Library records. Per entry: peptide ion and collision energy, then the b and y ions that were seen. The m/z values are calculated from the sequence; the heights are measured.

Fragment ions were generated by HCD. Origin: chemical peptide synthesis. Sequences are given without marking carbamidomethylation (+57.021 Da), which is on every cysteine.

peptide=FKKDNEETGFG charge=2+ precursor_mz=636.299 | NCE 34
223.108 100 y2
276.171 23 b2
280.129 13 y3
317.171 1 b5^2+
381.177 9 y4
381.693 3 b6^2+
404.266 5 b3
446.214 8 b7^2+
496.738 9 b8^2+
498.717 4 y9^2+
510.219 1 y5
519.293 9 b4
525.249 29 b9^2+
562.765 4 y10^2+
598.783 9 b10^2+
633.336 6 b5
762.378 10 b6
891.421 15 b7
992.468 11 b8
996.427 15 y9
1049.490 42 b9
1124.522 2 y10

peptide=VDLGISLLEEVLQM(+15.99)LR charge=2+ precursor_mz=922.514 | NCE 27
175.119 16 y1
215.103 7 b2
288.203 13 y2
328.187 9 b3
385.208 47 b4
435.238 25 y3
498.292 27 b5
563.297 53 y4
573.813 1 y9^2+
585.324 16 b6
673.871 1 y11^2+
676.381 48 y5
698.408 25 b7
730.413 1 y12^2+
758.924 2 y13^2+
775.449 28 y6
811.492 12 b8
815.466 6 y14^2+
904.492 45 y7
940.535 7 b9
1033.535 88 y8
1069.578 12 b10
1146.619 84 y9
1168.646 8 b11
1259.703 31 y10
1281.730 2 b12
1346.735 100 y11
1409.789 1 b13
1459.819 7 y12
1516.840 10 y13
1556.824 2 b14
1629.924 1 y14

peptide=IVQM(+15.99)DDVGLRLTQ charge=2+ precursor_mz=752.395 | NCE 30
147.076 27 y1
213.160 31 b2
248.124 23 y2
341.218 28 b3
361.208 4 y3
488.254 6 b4
517.309 32 y4
572.295 4 b10^2+
582.290 3 y10^2+
603.281 4 b5
630.393 13 y5
646.319 32 y11^2+
679.361 3 b12^2+
687.415 100 y6
695.853 6 y12^2+
718.308 6 b6
786.483 33 y7
817.376 3 b7
874.398 2 b8
901.510 26 y8
1016.537 40 y9
1143.583 5 b10
1163.573 41 y10
1256.667 5 b11
1291.631 23 y11
1357.714 4 b12
1390.699 4 y12

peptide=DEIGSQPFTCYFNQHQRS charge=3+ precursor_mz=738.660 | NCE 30
245.077 100 b2
262.151 10 y2
264.138 3 y4^2+
358.161 10 b3
390.210 14 y3
415.182 8 b4
527.268 18 y4
620.270 5 y9^2+
655.327 10 y5
670.794 15 y10^2+
744.328 12 y11^2+
769.370 20 y6
792.854 72 y12^2+
874.394 3 b8
916.438 20 y7
928.910 12 y15^2+
985.452 5 y16^2+
1079.502 15 y8
1239.532 17 y9
1340.580 18 y10
1487.648 5 y11
1584.701 15 y12

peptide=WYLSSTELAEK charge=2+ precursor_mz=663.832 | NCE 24
147.113 5 y1
276.155 4 y2
347.193 7 y3
350.150 62 b2
460.277 5 y4
463.234 15 b3
489.261 1 y9^2+
550.266 3 b4
570.793 1 y10^2+
589.319 5 y5
637.298 4 b5
690.367 9 y6
777.399 15 y7
864.431 58 y8
867.388 1 b7
977.515 100 y9
980.472 1 b8
1051.510 1 b9
1140.578 17 y10
1180.552 1 b10

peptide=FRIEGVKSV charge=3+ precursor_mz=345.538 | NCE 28
118.086 14 y1
205.118 11 y2
273.655 3 b4^2+
304.177 100 b2
333.213 41 y3
417.261 28 b3
432.282 4 y4
444.269 11 y8^2+
459.264 8 b8^2+
489.303 20 y5
546.303 8 b4
603.325 20 b5
702.393 8 b6

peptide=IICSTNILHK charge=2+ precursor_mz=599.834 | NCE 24
147.113 12 y1
227.175 35 b2
284.172 10 y2
387.206 16 b3
397.256 6 y3
474.238 1 b4
486.750 70 y8^2+
543.292 28 y9^2+
624.383 4 y5
689.329 2 b6
725.430 6 y6
802.413 1 b7
812.462 35 y7
972.493 100 y8
1052.556 9 b9
1085.577 5 y9

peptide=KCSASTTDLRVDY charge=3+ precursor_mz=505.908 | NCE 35
182.081 100 y1
289.133 4 b2
297.108 14 y2
376.165 6 b3
447.202 18 b4
534.234 18 b5
552.278 27 y4
560.774 14 b10^2+
635.282 11 b6
665.362 69 y5
667.822 10 b12^2+
780.389 83 y6
851.356 7 b8
881.436 18 y7